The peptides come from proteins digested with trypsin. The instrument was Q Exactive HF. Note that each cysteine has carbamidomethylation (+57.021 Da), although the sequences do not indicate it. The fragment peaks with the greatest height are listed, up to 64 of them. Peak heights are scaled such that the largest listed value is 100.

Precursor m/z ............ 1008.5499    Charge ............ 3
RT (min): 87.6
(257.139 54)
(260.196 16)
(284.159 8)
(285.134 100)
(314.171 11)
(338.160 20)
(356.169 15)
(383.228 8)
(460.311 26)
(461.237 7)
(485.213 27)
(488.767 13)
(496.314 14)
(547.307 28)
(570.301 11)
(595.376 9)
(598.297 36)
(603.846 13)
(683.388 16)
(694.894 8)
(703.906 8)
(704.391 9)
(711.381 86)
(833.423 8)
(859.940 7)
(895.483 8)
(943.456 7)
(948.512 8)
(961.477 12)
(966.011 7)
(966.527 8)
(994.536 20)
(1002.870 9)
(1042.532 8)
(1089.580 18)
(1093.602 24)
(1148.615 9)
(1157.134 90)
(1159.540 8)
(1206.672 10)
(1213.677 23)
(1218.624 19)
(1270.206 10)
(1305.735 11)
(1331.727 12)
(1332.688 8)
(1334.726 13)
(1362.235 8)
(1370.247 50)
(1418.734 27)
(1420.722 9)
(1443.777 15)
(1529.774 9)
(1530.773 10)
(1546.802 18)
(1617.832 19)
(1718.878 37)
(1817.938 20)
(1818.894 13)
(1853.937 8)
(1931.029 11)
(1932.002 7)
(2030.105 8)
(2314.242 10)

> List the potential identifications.
HFAELLPSVVLVTAQSIEKQEEDSLLK - 99%

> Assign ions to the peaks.
257.139	a2
260.196	y2
284.159	internal PSV
285.134	b2
314.171	internal AEL
338.160	b3-H2O
356.169	b3
383.228	internal PSVV
460.311	y4
461.237	internal FAEL
485.213	b4
488.767	b9-H2O 2+
496.314	internal PSVVL
547.307	b10 2+
570.301	a5
595.376	internal PSVVLV
598.297	b5
603.846	b11 2+
683.388	a6
694.894	b13-H2O 2+
703.906	b13 2+
704.391	y6
711.381	b6
833.423	y7
859.940	y15 2+
895.483	b8
943.456	y8-H2O
961.477	y8
966.011	y17 2+
994.536	b9
1002.870	p-NH3 3+
1089.580	y9
1093.602	b10
1148.615	y21-NH3 2+
1157.134	y21 2+
1206.672	b11
1213.677	y22 2+
1218.624	y10
1270.206	y23 2+
1305.735	b12
1331.727	y11
1334.726	y24 2+
1370.247	y25 2+
1418.734	y12
1443.777	y26 2+
1529.774	y13-NH3
1530.773	y13-NH3 isotope
1546.802	y13
1617.832	y14
1718.878	y15
1817.938	y16
1931.029	y17
2030.105	y18

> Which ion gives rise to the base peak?
The ion observed at m/z 285.134 is b2. It represents the first 2 residues (HF), charge 1+.